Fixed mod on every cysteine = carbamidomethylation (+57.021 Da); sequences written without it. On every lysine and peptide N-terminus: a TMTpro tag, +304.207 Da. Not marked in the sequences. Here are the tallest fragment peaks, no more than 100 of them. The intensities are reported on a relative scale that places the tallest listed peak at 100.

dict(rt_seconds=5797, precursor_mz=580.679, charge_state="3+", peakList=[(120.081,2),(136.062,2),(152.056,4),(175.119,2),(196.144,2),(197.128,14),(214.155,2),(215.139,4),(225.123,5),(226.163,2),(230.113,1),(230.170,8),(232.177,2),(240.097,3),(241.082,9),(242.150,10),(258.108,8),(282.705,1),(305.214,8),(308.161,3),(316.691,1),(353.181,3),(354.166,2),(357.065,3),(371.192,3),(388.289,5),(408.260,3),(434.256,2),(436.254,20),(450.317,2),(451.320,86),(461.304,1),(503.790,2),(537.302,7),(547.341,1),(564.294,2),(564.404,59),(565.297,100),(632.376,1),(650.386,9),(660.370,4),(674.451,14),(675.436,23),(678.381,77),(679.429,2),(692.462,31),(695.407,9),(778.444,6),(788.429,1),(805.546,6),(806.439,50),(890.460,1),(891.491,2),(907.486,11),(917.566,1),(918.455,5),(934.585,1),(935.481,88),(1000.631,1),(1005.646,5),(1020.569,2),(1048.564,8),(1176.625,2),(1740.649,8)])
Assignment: MELQEIQLK
Confidence: low, 50%
Lower-ranked matches: MEIQEIQLK - low, 50%
The sequence fits with Ile and with Leu.
What each peak is (top candidate): 451.320: y1; 226.163: y1^2+; 564.404: y2; 282.705: y2^2+; 692.462: y3; 805.546: y4; 934.585: y5; 436.254: b1; 565.297: b2; 678.381: b3; 806.439: b4; 935.481: b5; 1048.564: b6; 1176.625: b7; 674.451: y3-H2O; 675.436: y3-NH3; 917.566: y5-NH3; 660.370: b3-H2O; 788.429: b4-H2O; 918.455: b5-NH3; 408.260: a1; 537.302: a2; 650.386: a3; 778.444: a4; 907.486: a5; 1020.569: a6; 214.155: int LQ-CO; 230.113: int QE-CO; 240.097: int QE-H2O; 242.150: int LQ; 258.108: int QE; 353.181: int ELQ-H2O; 371.192: int ELQ; 305.214: whole tag

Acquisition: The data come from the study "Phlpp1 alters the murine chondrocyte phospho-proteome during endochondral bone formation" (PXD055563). Source species: Mus musculus. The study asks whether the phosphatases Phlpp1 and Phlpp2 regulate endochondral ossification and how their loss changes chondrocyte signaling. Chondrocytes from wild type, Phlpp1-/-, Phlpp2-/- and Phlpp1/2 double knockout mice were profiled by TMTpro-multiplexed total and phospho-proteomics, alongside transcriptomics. The sample: material: chondrocytes; extract: phosphopeptide enriched (Fe-NTA); fraction: 07. Cleaved with trypsin. Recorded on Orbitrap Fusion Lumos.